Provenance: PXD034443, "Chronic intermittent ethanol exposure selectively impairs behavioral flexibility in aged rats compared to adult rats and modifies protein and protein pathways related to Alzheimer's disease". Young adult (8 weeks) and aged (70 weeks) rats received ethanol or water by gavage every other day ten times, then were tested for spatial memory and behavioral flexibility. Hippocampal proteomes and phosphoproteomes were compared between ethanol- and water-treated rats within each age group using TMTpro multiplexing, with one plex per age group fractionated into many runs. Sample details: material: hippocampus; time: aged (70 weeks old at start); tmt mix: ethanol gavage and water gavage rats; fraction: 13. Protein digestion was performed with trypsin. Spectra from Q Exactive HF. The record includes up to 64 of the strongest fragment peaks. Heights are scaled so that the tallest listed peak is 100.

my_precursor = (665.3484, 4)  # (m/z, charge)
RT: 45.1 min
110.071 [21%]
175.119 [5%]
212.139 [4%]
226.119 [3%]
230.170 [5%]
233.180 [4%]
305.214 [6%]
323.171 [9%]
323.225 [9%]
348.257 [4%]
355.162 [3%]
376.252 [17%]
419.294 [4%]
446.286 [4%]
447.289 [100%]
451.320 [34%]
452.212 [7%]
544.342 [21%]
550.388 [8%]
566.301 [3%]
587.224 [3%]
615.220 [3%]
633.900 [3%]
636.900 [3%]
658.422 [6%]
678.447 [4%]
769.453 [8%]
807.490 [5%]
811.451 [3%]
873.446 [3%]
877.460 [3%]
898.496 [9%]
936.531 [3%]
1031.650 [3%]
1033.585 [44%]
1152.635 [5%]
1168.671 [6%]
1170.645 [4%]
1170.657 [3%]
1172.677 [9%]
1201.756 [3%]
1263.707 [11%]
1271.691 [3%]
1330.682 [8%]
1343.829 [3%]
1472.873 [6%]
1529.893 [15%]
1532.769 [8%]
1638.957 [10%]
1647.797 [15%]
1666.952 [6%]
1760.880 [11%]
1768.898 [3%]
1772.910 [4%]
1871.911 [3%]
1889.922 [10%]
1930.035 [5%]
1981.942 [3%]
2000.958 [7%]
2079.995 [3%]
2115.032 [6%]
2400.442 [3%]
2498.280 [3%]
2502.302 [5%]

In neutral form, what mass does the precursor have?
2657.364 Da, i.e. (m/z − 1.00728) × 4.

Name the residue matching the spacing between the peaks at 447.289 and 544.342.
The residue mass of proline (P) is 97.053, which matches the gap of 97.053.

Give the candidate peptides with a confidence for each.
1. (+304.21)-AAPPQELDC(+57.02)TTHPEEQVK(+304.21)	confident

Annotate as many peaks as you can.
immonium H at 110.071, internal-PQ at 226.119, tag ion at 305.214, internal-PPQ at 323.171, a1 at 348.257, internal-PQE at 355.162, b1 at 376.252, a2 at 419.294, b2 at 447.289, y1 at 451.320, internal-PPQE at 452.212, b3 at 544.342, y2 at 550.388, y3 at 678.447, b5 at 769.453, y4 at 807.490, b6 at 898.496, y5 at 936.531, y6 at 1033.585, y7-18 at 1152.635, y7 at 1170.645, y8 at 1271.691, y10 at 1532.769, y11 at 1647.797, y12 at 1760.880, y13-18 at 1871.911, y13 at 1889.922, y14-17 at 2000.958, y15 at 2115.032

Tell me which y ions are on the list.
y1, y2, y3, y4, y5, y6, y7, y8, y10, y11, y12, y13 and y15.

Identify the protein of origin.
Regulator of steroidogenic factor-1 (Q9JIK3), residues 111 to 128.

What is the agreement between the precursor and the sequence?
The mass error is +1.1 ppm, as the calculated m/z is 665.3477.

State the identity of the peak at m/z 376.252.
m/z 376.252 is due to b1, that is, the first residue (A), charge 1+.